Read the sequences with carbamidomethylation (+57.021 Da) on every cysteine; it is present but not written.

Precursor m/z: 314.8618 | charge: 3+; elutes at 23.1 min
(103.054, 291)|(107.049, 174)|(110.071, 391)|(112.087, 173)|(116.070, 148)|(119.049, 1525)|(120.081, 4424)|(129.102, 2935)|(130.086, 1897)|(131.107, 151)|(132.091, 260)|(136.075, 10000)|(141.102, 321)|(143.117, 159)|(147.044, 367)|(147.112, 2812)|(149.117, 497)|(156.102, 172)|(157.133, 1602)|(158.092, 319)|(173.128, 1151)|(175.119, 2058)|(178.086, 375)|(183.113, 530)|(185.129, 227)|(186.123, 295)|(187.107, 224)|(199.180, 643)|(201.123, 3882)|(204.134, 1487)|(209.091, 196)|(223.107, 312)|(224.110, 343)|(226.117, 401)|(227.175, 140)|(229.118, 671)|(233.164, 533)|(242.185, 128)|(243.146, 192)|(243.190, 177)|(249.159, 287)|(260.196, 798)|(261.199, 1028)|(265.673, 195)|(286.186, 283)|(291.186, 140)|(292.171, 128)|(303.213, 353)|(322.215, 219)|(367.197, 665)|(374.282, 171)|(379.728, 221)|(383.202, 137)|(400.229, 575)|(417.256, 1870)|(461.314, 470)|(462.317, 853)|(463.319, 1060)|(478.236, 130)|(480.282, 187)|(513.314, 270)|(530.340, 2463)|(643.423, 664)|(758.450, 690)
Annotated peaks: 175.12 y1+, 303.21 y2+, 417.26 y3+, 530.34 y4+, 265.67 y4++, 643.42 y5+, 322.22 y5++, 758.45 y6+, 379.73 y6++, 185.13 b2+, 158.09 y1-NH3+, 286.19 y2-NH3+, 400.23 y3-NH3+, 513.31 y4-NH3+, 157.13 a2+, 112.09 immonium R-NH3
Potential peptides:
1) ALDLINKR | 99%
Modified residues: none | Molecular formula: C41H75N13O12 | Calculated monoisotopic mass: 941.5658 Da | Precursor mass error: -2.4 ppm | Explained intensity: 22% | Observed mass: 941.564 Da | Order not shown by the fragments: A1-L2

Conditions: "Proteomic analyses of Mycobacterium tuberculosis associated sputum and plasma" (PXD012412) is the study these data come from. Organisms in this study: Mycobacterium tuberculosis and Homo sapiens. The sample: extract: FASP tryptic digest. Peptides were generated by digestion with trypsin. Mass spectrometer: Q Exactive. Fragmentation method: HCD.